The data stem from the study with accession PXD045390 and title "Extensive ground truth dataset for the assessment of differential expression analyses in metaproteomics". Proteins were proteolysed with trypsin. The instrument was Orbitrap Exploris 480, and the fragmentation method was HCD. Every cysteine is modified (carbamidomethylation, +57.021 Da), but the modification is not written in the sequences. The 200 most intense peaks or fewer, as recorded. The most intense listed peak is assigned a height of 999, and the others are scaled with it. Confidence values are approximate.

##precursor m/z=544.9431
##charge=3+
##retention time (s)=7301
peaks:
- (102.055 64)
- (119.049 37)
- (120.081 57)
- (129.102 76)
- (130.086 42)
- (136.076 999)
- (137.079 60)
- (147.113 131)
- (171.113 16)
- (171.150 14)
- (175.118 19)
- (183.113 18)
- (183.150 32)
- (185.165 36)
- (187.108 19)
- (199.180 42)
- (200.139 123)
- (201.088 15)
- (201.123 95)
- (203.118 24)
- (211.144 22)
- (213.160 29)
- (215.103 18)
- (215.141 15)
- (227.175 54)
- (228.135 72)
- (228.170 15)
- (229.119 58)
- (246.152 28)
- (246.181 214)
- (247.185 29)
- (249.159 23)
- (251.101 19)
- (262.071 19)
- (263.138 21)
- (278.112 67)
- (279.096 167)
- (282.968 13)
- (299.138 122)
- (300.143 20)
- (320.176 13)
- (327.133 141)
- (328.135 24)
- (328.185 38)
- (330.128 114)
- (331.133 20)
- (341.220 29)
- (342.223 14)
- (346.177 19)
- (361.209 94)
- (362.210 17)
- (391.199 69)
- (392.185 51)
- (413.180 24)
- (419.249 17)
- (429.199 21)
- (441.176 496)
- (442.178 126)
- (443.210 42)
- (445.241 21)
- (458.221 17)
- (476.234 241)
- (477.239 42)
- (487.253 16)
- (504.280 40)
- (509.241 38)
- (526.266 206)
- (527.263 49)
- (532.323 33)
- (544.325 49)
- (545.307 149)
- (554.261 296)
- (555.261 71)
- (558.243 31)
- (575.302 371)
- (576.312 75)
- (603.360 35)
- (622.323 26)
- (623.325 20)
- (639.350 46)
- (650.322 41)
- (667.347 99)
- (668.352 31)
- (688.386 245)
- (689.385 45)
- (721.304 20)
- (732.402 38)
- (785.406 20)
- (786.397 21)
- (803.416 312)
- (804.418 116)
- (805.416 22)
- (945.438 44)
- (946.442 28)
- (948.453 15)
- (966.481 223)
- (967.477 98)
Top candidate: YYNIIYDLVDDVK
Probability correct: 0.99
PTMs: none; Calculated monoisotopic mass: 1631.8083 Da; Precursor error: -0.5 ppm; Share of listed intensity explained: 85%; Backbone bonds with an ion: 11 of 12; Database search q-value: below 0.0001; Observed mass: 1631.807 Da
Assignments: imm(Y) = 136.076 | b3 = 441.176 | y5 = 575.302 | y7 = 803.416 | b4 = 554.261 | y6 = 688.386 | y4 = 476.234 | y8 = 966.481 | y2 = 246.181 | a4 = 526.266 | int YD = 279.096 | b2 = 327.133 | y1 = 147.113 | b3 M+1 = 442.178 | int NI-CO = 200.139 | a2 = 299.138 | y7 M+1 = 804.418 | int VDD = 330.128 | b5 = 667.347 | y8 M+1 = 967.477 | int DL-CO = 201.123 | y3 = 361.209 | y1-H2O = 129.102 | int NI = 228.135 | b4 M+1 = 555.261 | int YNI = 391.199 | int YN = 278.112 | imm(Y) M+1 = 137.079 | int DL = 229.119 | int II = 227.175 | a5 = 639.350 | y6 M+1 = 689.385 | b7 = 945.438 | int DLVD = 443.210 | y1-NH3 = 130.086 | int II-CO = 199.180 | y4 M+1 = 477.239 | b5-NH3 = 650.322 | int YNII = 504.280 | int DLV = 328.185 | int LV-CO = 185.165 | b5 M+1 = 668.352 | int NII = 341.220 | y2 M+1 = 247.185 | int LV = 213.160 | b7 M+1 = 946.442 | b2 M+1 = 328.135 | a3 = 413.180 | y7 M+2 = 805.416 | int VDDV = 429.199 | y7-H2O = 785.406 | int VDD M+1 = 331.133 | a2 M+1 = 300.143 | int VD-CO = 187.108 | int YD-CO = 251.101 | int VD = 215.103 | y3 M+1 = 362.210 | y4-H2O = 458.221 | y2-H2O = 228.170 | int NII M+1 = 342.223